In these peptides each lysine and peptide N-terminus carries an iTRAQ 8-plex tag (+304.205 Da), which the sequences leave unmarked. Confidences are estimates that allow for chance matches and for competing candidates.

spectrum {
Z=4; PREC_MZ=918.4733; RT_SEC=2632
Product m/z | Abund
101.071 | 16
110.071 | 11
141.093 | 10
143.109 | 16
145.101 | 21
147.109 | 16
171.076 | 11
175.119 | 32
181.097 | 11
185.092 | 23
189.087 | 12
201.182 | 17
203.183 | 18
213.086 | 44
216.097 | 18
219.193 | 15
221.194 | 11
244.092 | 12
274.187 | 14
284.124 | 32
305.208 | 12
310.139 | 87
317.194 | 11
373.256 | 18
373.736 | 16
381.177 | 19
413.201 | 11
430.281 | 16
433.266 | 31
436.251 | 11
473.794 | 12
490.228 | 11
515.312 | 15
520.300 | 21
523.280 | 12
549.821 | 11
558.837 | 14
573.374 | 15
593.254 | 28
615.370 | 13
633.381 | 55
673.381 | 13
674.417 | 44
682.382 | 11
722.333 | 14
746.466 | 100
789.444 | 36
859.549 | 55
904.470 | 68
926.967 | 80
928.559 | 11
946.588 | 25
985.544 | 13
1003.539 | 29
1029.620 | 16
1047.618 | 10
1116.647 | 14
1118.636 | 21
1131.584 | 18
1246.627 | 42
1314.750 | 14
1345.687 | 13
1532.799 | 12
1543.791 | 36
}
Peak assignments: Q immonium = 101.071 | int(ST-H2O) = 171.076 | y1 = 175.119 | int(PD-CO) = 185.092 | int(ST) = 189.087 | int(PD) = 213.086 | int(SQ) = 216.097 | int(DQ) = 244.092 | y2 = 274.187 | int(APD) = 284.124 | int(PPD) = 310.139 | y3 = 373.256 | int(PDAP) = 381.177 | int(DPTV) = 413.201 | b1 = 433.266 | b2 = 520.300 | y5 = 573.374 | int(PDAPPD) = 593.254 | b3-H2O = 615.370 | b3 = 633.381 | y6 = 674.417 | b4 = 746.466 | y7 = 789.444 | b5 = 859.549 | y8 = 904.470 | y17++ = 926.967 | b6-H2O = 928.559 | b6 = 946.588 | y9-H2O = 985.544 | y9 = 1003.539 | b7-H2O = 1029.620 | b7 = 1047.618 | b8-H2O = 1116.647 | y10 = 1131.584 | y11 = 1246.627 | y12 = 1345.687 | y14 = 1543.791
Peptide: QSLILSTSQTTAPDAPPDPTVDQVDDTSIVVR
Confidence in the match: 99%
PTMs: only the fixed ones
Formula: C150[13C]7H260N41[15N]O58
Calculated mass: 3669.8892 Da
Precursor mass error: -6.8 ppm
Share of listed intensity explained: 75%
Measured neutral mass: 3669.864 Da
Order not shown by the fragments: S8-A15, P16-D18, P19-T20, S28-I29

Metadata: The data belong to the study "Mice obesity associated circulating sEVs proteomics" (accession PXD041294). Sample conditions: organism: Mus musculus; strain: C57BL/6; material: circulating small extracellular vesicles from blood; extract: ultracentrifugation-purified small extracellular vesicles, tryptic peptides; diet: control diet and high fat diet samples mixed (iTRAQ). Cleaved with trypsin. Recorded on Q Exactive.